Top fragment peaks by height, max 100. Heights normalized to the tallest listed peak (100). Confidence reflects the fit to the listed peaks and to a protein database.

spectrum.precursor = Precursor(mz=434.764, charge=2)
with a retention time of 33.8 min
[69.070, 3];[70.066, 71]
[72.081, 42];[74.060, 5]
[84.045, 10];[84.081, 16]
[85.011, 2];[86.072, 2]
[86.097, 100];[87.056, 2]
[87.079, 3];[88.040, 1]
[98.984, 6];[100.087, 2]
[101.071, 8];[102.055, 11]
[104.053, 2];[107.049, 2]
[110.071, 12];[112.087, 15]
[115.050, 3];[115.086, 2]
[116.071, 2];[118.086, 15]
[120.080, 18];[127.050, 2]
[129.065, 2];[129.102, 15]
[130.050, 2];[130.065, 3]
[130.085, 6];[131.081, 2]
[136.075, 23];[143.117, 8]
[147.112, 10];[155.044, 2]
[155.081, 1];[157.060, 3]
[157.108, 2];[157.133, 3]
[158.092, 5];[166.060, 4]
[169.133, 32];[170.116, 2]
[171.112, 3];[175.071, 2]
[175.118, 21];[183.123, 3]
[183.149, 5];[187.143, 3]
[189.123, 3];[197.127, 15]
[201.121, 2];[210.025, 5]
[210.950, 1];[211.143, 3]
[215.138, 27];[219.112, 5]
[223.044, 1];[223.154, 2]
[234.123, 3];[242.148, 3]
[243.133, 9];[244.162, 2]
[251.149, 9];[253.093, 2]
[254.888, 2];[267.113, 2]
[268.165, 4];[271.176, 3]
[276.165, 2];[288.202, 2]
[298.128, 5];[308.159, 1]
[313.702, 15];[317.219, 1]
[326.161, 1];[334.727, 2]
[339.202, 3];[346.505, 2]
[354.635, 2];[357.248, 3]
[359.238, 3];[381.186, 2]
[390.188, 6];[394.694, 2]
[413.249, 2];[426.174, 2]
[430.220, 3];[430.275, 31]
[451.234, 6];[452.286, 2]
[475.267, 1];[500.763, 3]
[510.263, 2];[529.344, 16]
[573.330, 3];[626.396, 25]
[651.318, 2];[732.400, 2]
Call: LEPVAALR 99%
Elemental formula: C39H69N11O11 | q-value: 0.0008 | Species: Nitrospira moscoviensis | Measured neutral mass: 867.513 Da | Order not shown by the fragments: L1-E2
Fragment annotation: imm. L/I (86.097), imm. P (70.066), imm. V (72.081), internal PV-CO (169.133), y4 (430.275), a2 (215.138), y6 (626.396), y1 (175.118), y5 (529.344), y6 2+ (313.702), imm. R-NH3 (112.087), internal PV (197.127), imm. E (102.055), imm. E-H2O (84.045), b2 (243.133), internal VA-CO (143.117), y1-NH3 (158.092), internal PVA (268.165), internal VA (171.112), y3 (359.238), y2-NH3 (271.176), internal PVAA (339.202), internal VAA (242.148), y2 (288.202), y1-H2O (157.108), y4-NH3 (413.249), internal PVAAL (452.286)

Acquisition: The sample derives from Nitrospira moscoviensis. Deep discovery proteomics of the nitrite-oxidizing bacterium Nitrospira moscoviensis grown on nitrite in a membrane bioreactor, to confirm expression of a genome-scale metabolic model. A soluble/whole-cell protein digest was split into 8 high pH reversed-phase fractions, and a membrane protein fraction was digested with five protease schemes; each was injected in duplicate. The sample: run type: fraction series; strain: M-1; genome: NZ_CP011801.1; material: cells; medium: NOB mineral salts medium with nitrite; setting: membrane bioreactor, steady state; extract: soluble protein fraction, high pH reversed-phase fractionated; fraction: high pH fraction 3. Protease for the digest: trypsin. The spectra were recorded on Q Exactive.